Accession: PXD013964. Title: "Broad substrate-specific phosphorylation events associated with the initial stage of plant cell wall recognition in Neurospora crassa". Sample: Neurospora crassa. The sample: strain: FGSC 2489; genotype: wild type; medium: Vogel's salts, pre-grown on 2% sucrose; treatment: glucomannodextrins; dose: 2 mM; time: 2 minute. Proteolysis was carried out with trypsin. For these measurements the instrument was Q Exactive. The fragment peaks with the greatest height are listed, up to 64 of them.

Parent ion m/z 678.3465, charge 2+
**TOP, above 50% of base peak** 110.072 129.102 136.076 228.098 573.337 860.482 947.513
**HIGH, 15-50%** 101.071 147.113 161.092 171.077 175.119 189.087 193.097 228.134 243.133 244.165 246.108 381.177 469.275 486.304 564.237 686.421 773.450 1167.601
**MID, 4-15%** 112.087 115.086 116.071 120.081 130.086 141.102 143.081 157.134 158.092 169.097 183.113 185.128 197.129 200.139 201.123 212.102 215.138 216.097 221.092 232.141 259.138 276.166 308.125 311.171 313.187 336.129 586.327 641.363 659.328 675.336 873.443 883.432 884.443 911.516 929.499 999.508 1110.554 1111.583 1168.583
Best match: TSGYSSSISPITR
Match probability: 0.99
Modified residues: none; Formula: C57H94N16O22; Calculated monoisotopic mass: 1354.6729 Da; Share of listed intensity explained: 63%; Cleavages seen: 10 of 12; Species: Neurospora crassa; Order not shown by the fragments: T1-S2, P10-I11
Fragment ions:
y1: 175.119
y2: 276.166
y4: 486.304
y5: 573.337
y6: 686.421
y7: 773.450
y8: 860.482
y9: 947.513
y11: 1167.601
b2: 189.087
b3: 246.108
y1-NH3: 158.092
y2-NH3: 259.138
y4-NH3: 469.275
y9-H2O: 929.499
b2-H2O: 171.077
b3-H2O: 228.098
a2: 161.092
internal SI-H2O: 183.113
internal GY-CO: 193.097
internal IT-H2O: 197.129
internal SI: 201.123
internal IT: 215.138
internal GY: 221.092
internal SGY: 308.125
Imm-R-NH3: 112.087
Imm-Y: 136.076